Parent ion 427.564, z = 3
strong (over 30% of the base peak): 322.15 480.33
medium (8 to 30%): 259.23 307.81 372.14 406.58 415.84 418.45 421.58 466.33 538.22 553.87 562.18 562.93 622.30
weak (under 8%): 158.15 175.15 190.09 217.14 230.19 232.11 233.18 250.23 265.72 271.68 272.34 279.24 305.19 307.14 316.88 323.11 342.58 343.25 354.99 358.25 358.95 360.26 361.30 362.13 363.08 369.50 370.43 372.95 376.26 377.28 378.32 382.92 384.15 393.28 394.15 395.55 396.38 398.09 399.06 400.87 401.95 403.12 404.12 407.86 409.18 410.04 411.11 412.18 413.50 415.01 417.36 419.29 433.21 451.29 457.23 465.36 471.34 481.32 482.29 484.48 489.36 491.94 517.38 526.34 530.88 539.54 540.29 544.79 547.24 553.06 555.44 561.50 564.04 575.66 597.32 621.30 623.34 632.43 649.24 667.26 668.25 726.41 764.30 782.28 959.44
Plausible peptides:
1) (tmt)-LRDESEFR (confident)
Modifications: a TMT 6/10/11-plex tag on the N-terminus
Elemental formula: C52[13C]4H90N15[15N]O18
Calculated monoisotopic mass: 1279.6724 Da
Bond coverage: 6 of 7
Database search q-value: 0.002
Measured neutral mass: 1279.670 Da
Specificity: one end was not made by the enzyme
Explained peaks: y1 (175.15), b3^2+ (307.81), y2 (322.15), b1 (343.25), b4^2+ (372.14), b5^2+ (415.84), precursor-H2O^3+ (421.58), y3 (451.29), b6^2+ (480.33), b2-NH3 (482.29), y4 (538.22), b7^2+ (553.87), b3-NH3 (597.32), y5-H2O (649.24), y5 (667.26), y5 isotope (668.25), b4-NH3 (726.41)

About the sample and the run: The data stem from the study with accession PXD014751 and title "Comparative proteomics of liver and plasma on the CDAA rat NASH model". Source species: Rattus norvegicus. The sample: strain: Han Wistar (RjHan:WI); time: 12 weeks on diet; diet: CDAA and CSAA animals mixed in one TMT plex. The digestion used trypsin. Measured on Orbitrap Fusion Lumos (CID). Fragment masses are of low resolution, good to about 0.5 m/z.